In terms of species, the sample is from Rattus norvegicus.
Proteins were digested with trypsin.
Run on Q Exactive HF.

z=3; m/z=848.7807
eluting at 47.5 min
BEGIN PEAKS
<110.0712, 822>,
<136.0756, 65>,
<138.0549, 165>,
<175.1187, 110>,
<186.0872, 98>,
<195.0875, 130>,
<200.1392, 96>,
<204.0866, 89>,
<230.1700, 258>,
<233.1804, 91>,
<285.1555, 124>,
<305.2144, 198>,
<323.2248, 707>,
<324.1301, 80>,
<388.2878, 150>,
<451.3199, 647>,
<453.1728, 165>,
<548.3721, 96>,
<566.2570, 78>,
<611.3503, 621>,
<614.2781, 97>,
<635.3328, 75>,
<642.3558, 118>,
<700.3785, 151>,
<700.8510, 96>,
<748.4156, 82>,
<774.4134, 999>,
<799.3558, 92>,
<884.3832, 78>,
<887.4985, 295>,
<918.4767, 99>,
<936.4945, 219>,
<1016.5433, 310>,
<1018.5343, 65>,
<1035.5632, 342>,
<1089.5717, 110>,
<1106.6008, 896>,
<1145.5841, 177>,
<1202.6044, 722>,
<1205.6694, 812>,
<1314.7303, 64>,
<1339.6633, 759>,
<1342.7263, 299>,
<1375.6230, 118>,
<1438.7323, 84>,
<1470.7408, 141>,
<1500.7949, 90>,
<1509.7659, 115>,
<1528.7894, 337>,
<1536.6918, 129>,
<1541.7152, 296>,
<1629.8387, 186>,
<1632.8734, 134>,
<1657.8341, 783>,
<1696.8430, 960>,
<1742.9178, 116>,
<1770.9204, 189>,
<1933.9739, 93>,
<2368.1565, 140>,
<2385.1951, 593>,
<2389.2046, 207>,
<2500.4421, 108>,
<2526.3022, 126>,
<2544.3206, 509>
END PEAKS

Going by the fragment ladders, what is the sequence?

The precursor has m/z 848.7807 and charge 3+, which gives a neutral mass of 2543.320 Da.

Take water plus a proton (19.018) as the start and read the y series from the C-terminus:
y1 451.3199: +432.3021 = K(+304.21)
y2 611.3503: +160.0304 = C(+57.02)
y3 774.4134: +163.0631 = Y
y4 887.4985: +113.0851 = L/I
y5 1016.5433: +129.0448 = E
y6 1145.5841: +129.0408 = E
y7 1202.6044: +57.0203 = G
y8 1339.6633: +137.0589 = H
y9 1438.7323: +99.0690 = V
y10 1509.7659: +71.0336 = A
From the last y ion to the intact peptide (MH+): 1034.56 = a gap (residues unknown)

b ladder, starting at 1.007 for a proton, read from the N-terminus:
b? 936.4945: +935.4872 = a gap (residues unknown)
b? 1035.5632: +99.0687 = V
b? 1106.6008: +71.0376 = A
b? 1205.6694: +99.0686 = V
b? 1342.7263: +137.0569 = H
b? 1528.7894: +186.0631 = a gap that may be W, or A + D, or E + G (this step gives no order)
b? 1657.8341: +129.0447 = E
b? 1770.9204: +113.0863 = L/I
b? 1933.9739: +163.0535 = Y
From the last b ion up to MH+ less water: 592.34 = a gap that may be C(+57.02) + K(+304.21) (this step gives no order)

What the steps support is (935.4872 Da)VAVHGEELYC(cam)K(tmtpro); they leave the rest open. Leu and Ile weigh the same, so both are written L.

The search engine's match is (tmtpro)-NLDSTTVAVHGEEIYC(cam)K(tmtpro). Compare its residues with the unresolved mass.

935.4872 Da is (tmtpro)-NLDSTT, whose residues add up to 935.488.
Peptide mass: 2543.319 Da (calculated).

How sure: very high, 98%
Fragment annotation:
y1+	451.3199
y2+	611.3503
y3+	774.4134
y4+	887.4985
y5+	1016.5433
y6+	1145.5841
y7+	1202.6044
y8+	1339.6633
y9+	1438.7323
y10+	1509.7659
b6+	936.4945
b7+	1035.5632
b8+	1106.6008
b9+	1205.6694
b10+	1342.7263
b11++	700.3785
b12+	1528.7894
b13+	1657.8341
b14+	1770.9204
b15+	1933.9739
b6-H2O+	918.4767
b7-NH3+	1018.5343
b8-NH3+	1089.5717
a10+	1314.7303
a12+	1500.7949
a13+	1629.8387
a14+	1742.9178
prec+	2544.3206
internal HG	195.0875
internal HGE	324.1301
internal HGEE	453.1728
Imm-H	110.0712
Imm-Y	136.0756
intact tag	305.2144